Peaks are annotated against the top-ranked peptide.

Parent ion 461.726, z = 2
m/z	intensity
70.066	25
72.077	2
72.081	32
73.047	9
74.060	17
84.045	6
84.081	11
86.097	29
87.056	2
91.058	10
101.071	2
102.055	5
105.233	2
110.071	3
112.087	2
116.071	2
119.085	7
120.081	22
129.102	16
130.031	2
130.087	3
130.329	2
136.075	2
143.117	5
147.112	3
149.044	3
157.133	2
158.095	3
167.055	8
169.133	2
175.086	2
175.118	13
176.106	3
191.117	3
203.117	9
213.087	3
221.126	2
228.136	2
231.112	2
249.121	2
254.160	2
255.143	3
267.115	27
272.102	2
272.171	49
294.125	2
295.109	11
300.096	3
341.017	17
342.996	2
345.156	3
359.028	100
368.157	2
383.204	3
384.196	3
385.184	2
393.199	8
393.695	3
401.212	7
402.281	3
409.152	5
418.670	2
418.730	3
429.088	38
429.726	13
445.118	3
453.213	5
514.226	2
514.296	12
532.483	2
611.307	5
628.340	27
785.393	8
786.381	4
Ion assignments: 175.118 [y1] | 272.171 [y2] | 401.212 [y3] | 514.296 [y4] | 628.340 [y5] | 295.109 [b2] | 409.152 [b3] | 254.160 [y2-H2O] | 255.143 [y2-NH3] | 383.204 [y3-H2O] | 611.307 [y5-NH3] | 231.112 [b2-CH4SO] | 345.156 [b3-CH4SO] | 267.115 [a2] | 429.726 [precursor-CH4SO^2] | 453.213 [precursor-NH3^2] | 70.066 [P immonium] | 84.045 [E-H2O immonium] | 86.097 [L/I immonium] | 87.056 [N immonium] | 102.055 [E immonium] | 112.087 [R-NH3 immonium] | 120.081 [F immonium]
Best hit: M[Oxidation]FNIEPR
Est. probability: 0.99
Formula: C40H63N11O12S | Theoretical neutral mass: 921.4378 Da | Share of listed intensity explained: 42% | Cleavages seen: 5 of 6 | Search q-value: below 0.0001 | Protein's organism: Bacillus atrophaeus | Precursor neutral mass: 921.437 Da | Order taken from the database: M1-F2

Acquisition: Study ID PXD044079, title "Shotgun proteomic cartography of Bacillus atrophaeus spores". Sample from Bacillus atrophaeus ATCC 9372. Spore proteins briefly migrated on SDS-PAGE, excised as a single band, trypsin digested, and analysed by LC-MS/MS on a Q Exactive HF. Experimental condition: strain: ATCC 9372; material: spores; extract: SDS-PAGE single band, trypsin digest. The protease used was trypsin. Instrument: Q Exactive HF.